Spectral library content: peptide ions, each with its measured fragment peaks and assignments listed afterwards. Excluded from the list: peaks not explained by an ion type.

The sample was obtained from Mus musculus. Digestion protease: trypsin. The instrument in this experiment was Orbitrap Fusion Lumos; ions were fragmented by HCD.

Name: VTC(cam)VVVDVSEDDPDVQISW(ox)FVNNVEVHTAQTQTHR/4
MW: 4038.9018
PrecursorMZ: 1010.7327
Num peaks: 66
175.119 8 y1+
187.107 3 int VS
201.123 5 b2+
213.087 9 int DP
215.102 4 int VD
228.134 3 int VQ
260.106 6 int C(cam)V
312.156 4 int PDV
314.171 5 int VVD
332.108 4 int SED
343.144 12 b3-H2O+
359.176 6 int C(cam)VV
361.154 15 b3+
432.227 5 a4+
440.214 9 int PDVQ
447.135 9 int SEDD
460.222 30 b4+
531.297 5 a5+
541.280 12 y4+
553.301 4 int PDVQI
559.291 35 b5+
654.329 4 y11++
654.826 5 y11++ 13C
658.360 14 b6+
755.378 6 b7-H2O+
760.884 5 y13++
770.393 3 y6+
773.386 22 b7+
817.902 16 y14++
818.403 19 y14++ 13C
841.427 5 y7+
867.437 16 y15++
867.937 25 y15++ 13C
872.454 19 b8+
908.118 8 y23+++
908.451 21 y23+++ 13C
940.972 22 y16++
941.472 29 b9-H2O+
946.456 3 y24+++
1033.004 37 y17-H2O++
1042.007 10 y17++
1076.514 5 y18-H2O++
1077.018 10 y18-NH3++
1077.521 14 y18-NH3++ 13C
1079.530 17 y9+
1085.524 69 y18++
1086.026 100 y18++ 13C
1133.559 9 y19-NH3++
1142.066 28 y19++
1142.567 49 y19++ 13C
1178.603 8 y10+
1197.587 15 y20-NH3++
1206.096 19 y20++
1206.595 33 y20++ 13C
1255.628 6 y21++
1304.637 3 y22-NH3++
1307.644 9 y11+
1318.590 6 b12+
1353.164 6 y23-NH3++
1361.667 14 y23++
1362.171 30 y23++ 13C
1419.174 4 y24++
1476.688 4 y25++
1477.194 10 y25++ 13C
1584.732 5 y27++
1634.787 5 y14+
Certainty: good, 90%